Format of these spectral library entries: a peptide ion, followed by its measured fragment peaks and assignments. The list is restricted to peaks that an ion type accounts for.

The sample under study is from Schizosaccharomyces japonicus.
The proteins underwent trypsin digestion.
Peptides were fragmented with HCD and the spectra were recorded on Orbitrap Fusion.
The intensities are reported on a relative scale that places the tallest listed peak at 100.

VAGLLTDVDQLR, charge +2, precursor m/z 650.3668
(143.118,11.2) a2
(171.112,8.6) b2
(228.134,23.4) b3
(313.223,19.9) a4
(341.216,11.9) b4
(355.234,9.2) int. AGLL
(416.261,11.1) y3
(531.285,10.2) y4
(630.355,26.2) y5
(745.385,32.7) y6
(846.431,100.0) y7
(959.515,66.9) y8
(1072.593,6.2) y9
(1129.616,20.0) y10
Confidence: very high, 99%

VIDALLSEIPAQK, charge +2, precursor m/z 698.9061
(185.165,16.1) a2
(300.155,21.8) int. IDA
(328.187,24.7) b3
(399.223,27.9) b4
(413.240,12.9) int. IDAL
(443.261,100.0) y4
(512.306,15.3) b5
(556.343,10.7) y5
(772.418,53.8) y7
(885.506,37.3) y8
(998.579,13.4) y9
(1184.637,20.0) y11
Confidence: very high, 99%

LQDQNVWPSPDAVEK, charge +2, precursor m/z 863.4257
(214.118,1.5) int. NV
(242.150,5.5) b2
(244.092,3.1) int. QD
(276.155,2.3) y2
(357.177,1.7) b3
(358.137,4.4) int. DQN
(375.222,2.1) y3
(446.258,4.1) y4
(457.203,5.8) int. DQNV
(468.204,2.4) b4-NH3
(485.233,3.1) b4
(512.235,1.7) int. PDAVE
(567.273,4.0) int. PSPDAV
(582.254,6.1) b5-NH3
(599.278,5.5) b5
(658.342,15.3) y6
(670.349,3.4) a6
(680.333,2.2) b6-H2O
(681.321,8.6) b6-NH3
(698.348,15.2) b6
(745.374,7.6) y7
(824.414,4.8) y8-H2O
(842.425,100.0) y8
(854.907,2.4) precursor-NH3++
(856.429,3.0) a7
(867.404,6.4) b7-NH3
(884.425,9.6) b7
(1010.482,2.7) y9-H2O
(1011.481,2.8) y9-NH3
(1028.504,70.4) y9
(1127.571,10.3) y10
(1241.612,7.7) y11
(1484.708,3.7) y13
Confidence: very high, 99%